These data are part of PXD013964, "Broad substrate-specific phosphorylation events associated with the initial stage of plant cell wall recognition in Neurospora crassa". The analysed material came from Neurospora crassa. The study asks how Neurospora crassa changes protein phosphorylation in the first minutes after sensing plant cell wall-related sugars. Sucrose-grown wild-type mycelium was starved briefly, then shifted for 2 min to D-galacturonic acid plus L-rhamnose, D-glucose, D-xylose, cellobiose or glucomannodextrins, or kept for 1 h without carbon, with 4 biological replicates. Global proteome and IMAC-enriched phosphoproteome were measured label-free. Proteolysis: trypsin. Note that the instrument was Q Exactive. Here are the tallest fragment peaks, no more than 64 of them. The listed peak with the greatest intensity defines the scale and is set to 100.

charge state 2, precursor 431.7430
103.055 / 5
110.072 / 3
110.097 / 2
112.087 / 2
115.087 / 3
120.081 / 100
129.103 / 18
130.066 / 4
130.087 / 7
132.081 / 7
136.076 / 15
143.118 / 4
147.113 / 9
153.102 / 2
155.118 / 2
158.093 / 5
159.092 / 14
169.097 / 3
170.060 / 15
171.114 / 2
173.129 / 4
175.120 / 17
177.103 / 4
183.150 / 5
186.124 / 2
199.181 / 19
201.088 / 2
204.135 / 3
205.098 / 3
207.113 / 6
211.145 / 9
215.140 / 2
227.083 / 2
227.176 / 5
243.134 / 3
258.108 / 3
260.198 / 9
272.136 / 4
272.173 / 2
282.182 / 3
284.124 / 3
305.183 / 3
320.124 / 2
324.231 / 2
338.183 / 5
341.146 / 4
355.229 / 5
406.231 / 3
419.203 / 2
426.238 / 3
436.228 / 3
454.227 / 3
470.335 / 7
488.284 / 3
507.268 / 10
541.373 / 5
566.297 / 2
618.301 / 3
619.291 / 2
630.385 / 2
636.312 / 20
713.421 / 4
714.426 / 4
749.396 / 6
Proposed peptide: LLEAFNR
Reliability: very high, 99%
PTMs: none
Precursor mass error: +0.7 ppm
Share of listed intensity explained: 47%
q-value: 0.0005
From protein: Uncharacterized protein (NCU00372, Q7RYT7)
Taxon: Neurospora crassa
Observed mass: 861.471 Da
Order not shown by the fragments: F5-N6
Peak assignments:
immonium R-NH3 112.087
immonium F 120.081
y1-NH3 158.093
y1 175.120
a2 199.181
int. EA 201.088
int. LE-CO 215.140
b2 227.176
int. LE 243.134
y2-NH3 272.136
y3-NH3 419.203
y3 436.228
y4 507.268
y5-H2O 618.301
y5-NH3 619.291
y5 636.312
y6 749.396